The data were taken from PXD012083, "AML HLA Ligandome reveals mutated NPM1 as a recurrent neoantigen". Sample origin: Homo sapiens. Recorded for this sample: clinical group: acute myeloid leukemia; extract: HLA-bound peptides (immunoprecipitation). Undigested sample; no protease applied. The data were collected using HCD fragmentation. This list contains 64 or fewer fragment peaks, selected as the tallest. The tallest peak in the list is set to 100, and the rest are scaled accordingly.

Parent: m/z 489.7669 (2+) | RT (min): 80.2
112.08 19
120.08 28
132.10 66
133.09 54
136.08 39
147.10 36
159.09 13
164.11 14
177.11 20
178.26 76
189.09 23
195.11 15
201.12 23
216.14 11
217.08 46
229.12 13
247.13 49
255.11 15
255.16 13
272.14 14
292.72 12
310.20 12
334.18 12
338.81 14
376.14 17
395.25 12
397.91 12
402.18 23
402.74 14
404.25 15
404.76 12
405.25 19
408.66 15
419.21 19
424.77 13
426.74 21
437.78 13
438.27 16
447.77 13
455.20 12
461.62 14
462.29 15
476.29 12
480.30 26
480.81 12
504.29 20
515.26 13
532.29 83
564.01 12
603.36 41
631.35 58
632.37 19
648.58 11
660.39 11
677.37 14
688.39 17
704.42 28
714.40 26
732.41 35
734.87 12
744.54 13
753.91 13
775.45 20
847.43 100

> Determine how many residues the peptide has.
Number of residues: 8.

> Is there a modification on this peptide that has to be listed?
None.

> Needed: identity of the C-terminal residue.
L/I = leucine or isoleucine.

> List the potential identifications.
{"DRFIVTDL": 0.99}

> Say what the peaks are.
132.10: y1
247.13: y2
272.14: b2
419.21: b3
532.29: b4
631.35: b5
732.41: b6
847.43: b7
229.12: y2-H2O
255.11: b2-NH3
402.18: b3-NH3
515.26: b4-NH3
714.40: b6-H2O
504.29: a4
603.36: a5
120.08: imm. F

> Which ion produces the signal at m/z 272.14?
The peak at m/z 272.14 is assigned to b2, which represents the first 2 residues (DR), charge 1+.

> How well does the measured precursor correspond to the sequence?
The theoretical value, m/z 489.7664, yields a relative error of +1.1 ppm.

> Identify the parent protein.
Roquin-2 (RC3H2, Q9HBD1), residues 968 to 975.

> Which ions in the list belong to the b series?
b2, b3, b4, b5, b6 and b7.